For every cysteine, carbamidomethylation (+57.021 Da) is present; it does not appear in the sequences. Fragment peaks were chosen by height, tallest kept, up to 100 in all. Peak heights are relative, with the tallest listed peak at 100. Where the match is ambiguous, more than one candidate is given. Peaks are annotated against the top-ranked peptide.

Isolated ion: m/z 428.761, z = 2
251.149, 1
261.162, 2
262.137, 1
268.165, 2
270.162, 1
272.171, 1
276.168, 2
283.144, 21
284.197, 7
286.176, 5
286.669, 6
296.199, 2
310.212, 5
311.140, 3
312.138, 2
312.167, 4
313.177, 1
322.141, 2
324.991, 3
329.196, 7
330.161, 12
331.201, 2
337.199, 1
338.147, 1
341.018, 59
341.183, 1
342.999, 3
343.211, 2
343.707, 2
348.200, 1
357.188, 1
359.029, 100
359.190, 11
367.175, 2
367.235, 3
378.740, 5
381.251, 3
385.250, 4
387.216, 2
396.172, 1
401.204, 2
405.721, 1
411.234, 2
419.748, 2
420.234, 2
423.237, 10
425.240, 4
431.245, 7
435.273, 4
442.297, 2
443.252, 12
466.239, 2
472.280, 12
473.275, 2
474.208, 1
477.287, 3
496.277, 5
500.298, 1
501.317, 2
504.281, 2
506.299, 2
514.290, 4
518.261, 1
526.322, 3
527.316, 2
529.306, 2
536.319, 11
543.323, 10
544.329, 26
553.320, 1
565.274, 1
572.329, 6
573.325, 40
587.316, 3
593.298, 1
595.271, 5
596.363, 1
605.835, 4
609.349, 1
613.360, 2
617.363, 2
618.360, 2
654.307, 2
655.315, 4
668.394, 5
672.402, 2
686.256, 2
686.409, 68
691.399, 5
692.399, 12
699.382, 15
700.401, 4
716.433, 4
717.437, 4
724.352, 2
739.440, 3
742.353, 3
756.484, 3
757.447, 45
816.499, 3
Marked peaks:
686.41  y6
757.45  y7
573.33  y5
443.25  LTLD internal
692.40  b7-H2O
472.28  y4
359.19  y3
284.20  b3
668.39  y6-H2O
286.18  ALT internal
385.25  b4
739.44  y7-H2O
367.24  b4-H2O
268.17  ALT-H2O internal
613.36  b6
343.71  y6++
419.75  prec-H2O++
341.18  y3-H2O
First choice: VALTLDPK 99%
Chemical formula: C39H69N9O12
Theoretical neutral mass: 855.5066 Da
Intensity explained: 34%
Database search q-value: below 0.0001
Protein: Aminopeptidase (MXAN_7158, Q1CWF2)
Location: 63-70
Taxon: Myxococcus xanthus
Order taken from the database: P7-K8

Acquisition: Biological source: Myxococcus xanthus DK 1622. Sample conditions: strain: DK1622 background; material: cells. Protease for the digest: trypsin. Acquisition: HCD on Orbitrap Exploris 480.